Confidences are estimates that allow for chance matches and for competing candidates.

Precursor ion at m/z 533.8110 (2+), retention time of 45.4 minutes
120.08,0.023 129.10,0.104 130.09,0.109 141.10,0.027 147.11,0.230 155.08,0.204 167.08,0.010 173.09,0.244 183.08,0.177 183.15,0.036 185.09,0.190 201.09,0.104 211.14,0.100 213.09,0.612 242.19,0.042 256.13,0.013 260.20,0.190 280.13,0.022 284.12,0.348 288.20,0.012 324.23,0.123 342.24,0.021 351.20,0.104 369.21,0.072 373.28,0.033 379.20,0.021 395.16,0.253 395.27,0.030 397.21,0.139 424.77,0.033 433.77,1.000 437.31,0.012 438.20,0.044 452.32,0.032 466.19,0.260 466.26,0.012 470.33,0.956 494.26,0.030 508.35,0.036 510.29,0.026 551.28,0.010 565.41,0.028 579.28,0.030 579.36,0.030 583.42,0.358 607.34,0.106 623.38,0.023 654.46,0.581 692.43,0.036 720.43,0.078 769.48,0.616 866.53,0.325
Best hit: EAPDALPLLK, probability 99%
Intensity explained: 90%
Protein: ADP-ribosylation factor-like protein 11 (ARL11, Q969Q4)
Protein's organism: Homo sapiens
Neutral mass: 1065.607 Da
Order not shown by the fragments: E1-A2
Peak identities:
129.10  y(1)-18
130.09  y(1)-17
147.11  y(1)
173.09  a(2)
183.08  b(2)-18
183.15  internal LP-28
185.09  internal PD-28
201.09  b(2)
211.14  internal LP
213.09  internal PD
242.19  y(2)-18
260.20  y(2)
280.13  b(3)-18
284.12  internal APD
324.23  internal LPL
373.28  y(3)
395.16  b(4)-18
395.27  internal ALPL
397.21  internal PDAL
424.77  y(8)-18(2+)
433.77  y(8)(2+)
437.31  internal LPLL
452.32  y(4)-18
466.19  b(5)-18
470.33  y(4)
494.26  internal PDALP
579.28  b(6)-18
583.42  y(5)
607.34  internal PDALPL
654.46  y(6)
769.48  y(7)
866.53  y(8)

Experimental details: The biological material was derived from Homo sapiens. Fragmentation technique: HCD.